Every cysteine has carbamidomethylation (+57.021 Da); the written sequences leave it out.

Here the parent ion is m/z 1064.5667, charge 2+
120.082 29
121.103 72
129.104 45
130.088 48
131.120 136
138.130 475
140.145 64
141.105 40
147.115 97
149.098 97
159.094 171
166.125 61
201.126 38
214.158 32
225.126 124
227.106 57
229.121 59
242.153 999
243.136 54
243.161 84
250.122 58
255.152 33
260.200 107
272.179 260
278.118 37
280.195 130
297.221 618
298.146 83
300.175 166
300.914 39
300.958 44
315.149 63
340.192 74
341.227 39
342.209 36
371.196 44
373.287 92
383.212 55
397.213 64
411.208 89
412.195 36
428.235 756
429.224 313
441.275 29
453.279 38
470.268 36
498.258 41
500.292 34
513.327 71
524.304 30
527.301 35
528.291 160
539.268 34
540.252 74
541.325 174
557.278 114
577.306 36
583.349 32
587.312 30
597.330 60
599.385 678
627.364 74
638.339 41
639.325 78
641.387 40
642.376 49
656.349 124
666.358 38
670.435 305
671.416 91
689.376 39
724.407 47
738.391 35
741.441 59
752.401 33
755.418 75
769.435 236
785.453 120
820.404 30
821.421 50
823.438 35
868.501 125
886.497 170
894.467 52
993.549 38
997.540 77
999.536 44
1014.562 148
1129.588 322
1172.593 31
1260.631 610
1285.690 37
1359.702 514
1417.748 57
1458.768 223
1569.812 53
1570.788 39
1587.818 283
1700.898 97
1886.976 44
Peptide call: LQWIEVVMDQTDAPELLK
Match confidence: firm, 99%
Other candidates: n/a
Calculated monoisotopic mass: 2127.0922 Da
Bond coverage: 14 of 17
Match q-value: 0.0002
Order not shown by the fragments: L1-Q2, D12-A13, P14-E15
Annotation: 129.104 -> y1-H2O, 130.088 -> y1-NH3, 147.115 -> y1, 159.094 -> imm W, 201.126 -> int EV-CO, 214.158 -> a2, 225.126 -> b2-NH3, 227.106 -> int PE, 229.121 -> int EV, 242.153 -> b2, 243.136 -> int IE, 260.200 -> y2, 272.179 -> int WI-CO, 298.146 -> int APE, 300.175 -> int WI, 315.149 -> int QW, 340.192 -> int PEL, 342.209 -> int IEV, 373.287 -> y3, 411.208 -> b3-NH3, 428.235 -> b3, 441.275 -> int IEVV, 453.279 -> int PELL, 513.327 -> a4, 528.291 -> int WIEV, 541.325 -> b4, 557.278 -> int QWIE, 599.385 -> y5, 741.441 -> a6, 752.401 -> b6-NH3, 769.435 -> b6, 785.453 -> y7, 868.501 -> b7, 886.497 -> y8, 997.540 -> y9-NH3, 1014.562 -> y9, 1129.588 -> y10, 1260.631 -> y11, 1359.702 -> y12, 1458.768 -> y13, 1569.812 -> y14-H2O, 1570.788 -> y14-NH3, 1587.818 -> y14, 1700.898 -> y15, 1886.976 -> y16

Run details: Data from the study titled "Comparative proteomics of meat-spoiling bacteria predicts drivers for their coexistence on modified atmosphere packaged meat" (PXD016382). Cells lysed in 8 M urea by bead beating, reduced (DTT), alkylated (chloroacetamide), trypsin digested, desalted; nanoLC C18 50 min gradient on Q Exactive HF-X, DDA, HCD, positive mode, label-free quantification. The sample: material: bacterial cells; medium: meat simulation medium; time: exponential growth phase. The protein sample was treated with trypsin for digestion. Instrument: Q Exactive HF-X, HCD.